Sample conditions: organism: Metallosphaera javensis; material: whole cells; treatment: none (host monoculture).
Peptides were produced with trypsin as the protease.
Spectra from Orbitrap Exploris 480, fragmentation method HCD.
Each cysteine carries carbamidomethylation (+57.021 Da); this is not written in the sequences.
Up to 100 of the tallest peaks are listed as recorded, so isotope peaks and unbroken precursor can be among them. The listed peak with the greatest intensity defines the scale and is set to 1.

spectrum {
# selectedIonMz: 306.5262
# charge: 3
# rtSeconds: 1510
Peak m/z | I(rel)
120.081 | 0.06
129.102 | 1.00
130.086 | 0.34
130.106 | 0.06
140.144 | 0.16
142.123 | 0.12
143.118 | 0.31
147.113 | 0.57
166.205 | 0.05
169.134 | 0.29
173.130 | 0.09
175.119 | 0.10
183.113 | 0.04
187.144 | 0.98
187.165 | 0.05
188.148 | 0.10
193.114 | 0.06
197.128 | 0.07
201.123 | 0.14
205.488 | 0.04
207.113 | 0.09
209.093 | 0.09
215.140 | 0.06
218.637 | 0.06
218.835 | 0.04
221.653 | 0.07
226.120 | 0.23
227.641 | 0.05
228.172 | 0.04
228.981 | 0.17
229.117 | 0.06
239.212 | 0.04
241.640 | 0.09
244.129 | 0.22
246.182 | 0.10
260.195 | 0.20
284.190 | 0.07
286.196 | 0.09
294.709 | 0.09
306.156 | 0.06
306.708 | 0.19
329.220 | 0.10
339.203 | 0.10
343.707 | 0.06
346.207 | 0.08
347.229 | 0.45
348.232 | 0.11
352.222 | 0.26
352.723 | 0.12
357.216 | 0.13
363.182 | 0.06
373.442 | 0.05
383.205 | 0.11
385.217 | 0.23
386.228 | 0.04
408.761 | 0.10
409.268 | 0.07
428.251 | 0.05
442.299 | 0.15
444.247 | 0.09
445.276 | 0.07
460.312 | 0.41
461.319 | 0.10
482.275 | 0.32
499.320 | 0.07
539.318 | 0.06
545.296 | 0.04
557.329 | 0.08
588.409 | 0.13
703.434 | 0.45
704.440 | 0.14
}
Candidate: TIDKISLK
Probability: 0.99
Not ruled out: -
Modifications: none | Formula: C41H76N10O13 | Theoretical neutral mass: 916.5593 Da | Explained intensity: 64% | Backbone bonds with an ion: 7 of 7 | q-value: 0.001
Annotated peaks: y1-H2O = 129.102, y1-NH3 = 130.086, y1-H2O isotope = 130.106, y1 = 147.113, int. IS-CO = 173.130, int. IS-H2O = 183.113, a2 = 187.144, a2 isotope = 188.148, b2-H2O = 197.128, int. IS = 201.123, b2 = 215.140, y4-H2O++ = 221.653, int. ID = 229.117, int. DK = 244.129, y2 = 260.195, y5-NH3++ = 286.196, y5++ = 294.709, y3-H2O = 329.220, y6-NH3++ = 343.707, y3 = 347.229, y3 isotope = 348.232, y6++ = 352.222, y6++ isotope = 352.723, int. IDK = 357.216, b7++ = 386.228, y7++ = 408.761, y4-H2O = 442.299, int. DKIS = 444.247, y4 = 460.312, y4 isotope = 461.319, y5 = 588.409, y6 = 703.434, y6 isotope = 704.440